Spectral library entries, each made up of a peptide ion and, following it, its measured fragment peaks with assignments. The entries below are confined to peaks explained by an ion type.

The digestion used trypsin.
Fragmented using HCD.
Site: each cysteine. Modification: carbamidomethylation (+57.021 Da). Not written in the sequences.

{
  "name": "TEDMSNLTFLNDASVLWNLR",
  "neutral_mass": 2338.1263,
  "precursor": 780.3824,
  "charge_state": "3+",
  "mass_to_charge": [175.1195, 187.1084, 197.1282, 202.0832, 203.1026, 215.1382, 219.0798, 221.1286, 228.1347, 230.0773, 231.0977, 233.1652, 249.1238, 261.1612, 288.2024, 343.1622, 346.1245, 402.2474, 490.2310, 588.3263, 661.2175, 678.2380, 684.3790, 701.4100, 773.3143, 774.3053, 791.3306, 800.4822, 874.3660, 887.5130, 892.3750, 958.5498, 1055.5663, 1073.5726, 1170.5917, 1187.6188, 1283.6808, 1300.6993],
  "intensity": [0.198, 0.057, 0.051, 0.060, 0.288, 0.051, 0.049, 0.092, 0.145, 0.156, 0.206, 0.082, 0.096, 0.049, 0.079, 0.129, 0.379, 0.232, 0.092, 0.999, 0.048, 0.054, 0.046, 1.000, 0.061, 0.088, 0.176, 0.456, 0.088, 0.788, 0.091, 0.541, 0.085, 0.268, 0.074, 0.430, 0.053, 0.162],
  "ann": ["y(1)", "int. SV", "int. LT-H2O", "int. SN", "a(2)", "int. LT", "int. MS", "int. TF-CO", "int. NL", "int. ND", "b(2)", "int. FL-CO", "int. TF", "int. FL", "y(2)", "int. LND", "b(3)", "y(3)", "int. FLND", "y(4)", "b(6)-NH3", "b(6)", "y(5)-NH3", "y(5)", "b(7)-H2O", "b(7)-NH3", "b(7)", "y(6)", "b(8)-H2O", "y(7)", "b(8)", "y(8)", "y(9)-H2O", "y(9)", "y(10)-NH3", "y(10)", "y(11)-NH3", "y(11)"]
}
ID confidence: 0.99